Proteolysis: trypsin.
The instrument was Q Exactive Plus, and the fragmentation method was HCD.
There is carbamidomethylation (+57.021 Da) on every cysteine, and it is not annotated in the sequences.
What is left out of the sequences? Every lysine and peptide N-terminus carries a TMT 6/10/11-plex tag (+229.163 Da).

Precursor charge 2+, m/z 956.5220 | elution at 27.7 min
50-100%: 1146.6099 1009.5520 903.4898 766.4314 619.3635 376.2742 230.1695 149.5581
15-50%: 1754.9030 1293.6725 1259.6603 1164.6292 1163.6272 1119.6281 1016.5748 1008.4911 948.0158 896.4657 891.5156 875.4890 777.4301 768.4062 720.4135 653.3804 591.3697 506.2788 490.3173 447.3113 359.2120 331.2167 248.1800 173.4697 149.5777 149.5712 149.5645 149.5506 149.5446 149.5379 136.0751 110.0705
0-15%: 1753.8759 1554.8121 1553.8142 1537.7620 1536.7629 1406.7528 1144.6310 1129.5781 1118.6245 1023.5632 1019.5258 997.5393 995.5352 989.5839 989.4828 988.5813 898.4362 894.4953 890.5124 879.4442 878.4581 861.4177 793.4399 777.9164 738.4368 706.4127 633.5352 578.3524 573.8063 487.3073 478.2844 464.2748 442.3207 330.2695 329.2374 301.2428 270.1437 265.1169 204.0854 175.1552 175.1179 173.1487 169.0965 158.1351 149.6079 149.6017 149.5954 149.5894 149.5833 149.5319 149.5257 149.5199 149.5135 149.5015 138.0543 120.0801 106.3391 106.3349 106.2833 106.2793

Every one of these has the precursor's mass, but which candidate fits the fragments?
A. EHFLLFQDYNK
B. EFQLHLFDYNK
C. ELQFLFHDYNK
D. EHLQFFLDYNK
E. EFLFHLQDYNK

E, EFLFHLQDYNK.

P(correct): 99%
Peak identities: 110.0705 -> imm(H); 120.0801 -> imm(F); 136.0751 -> imm(Y); 230.1695 -> intact tag; 331.2167 -> a1; 359.2120 -> b1; 376.2742 -> y1; 478.2844 -> a2; 490.3173 -> y2; 506.2788 -> b2; 573.8063 -> y7 2+; 591.3697 -> a3; 619.3635 -> b3; 653.3804 -> y3; 738.4368 -> a4; 766.4314 -> b4; 768.4062 -> y4; 875.4890 -> a5; 878.4581 -> y5-H2O; 879.4442 -> y5-NH3; 896.4657 -> y5; 903.4898 -> b5; 988.5813 -> a6; 1009.5520 -> y6; 1016.5748 -> b6; 1129.5781 -> y7-NH3; 1144.6310 -> b7; 1146.6099 -> y7; 1259.6603 -> b8; 1293.6725 -> y8; 1406.7528 -> y9; 1536.7629 -> b10; 1537.7620 -> b10 iso1; 1553.8142 -> y10; 1554.8121 -> y10 iso1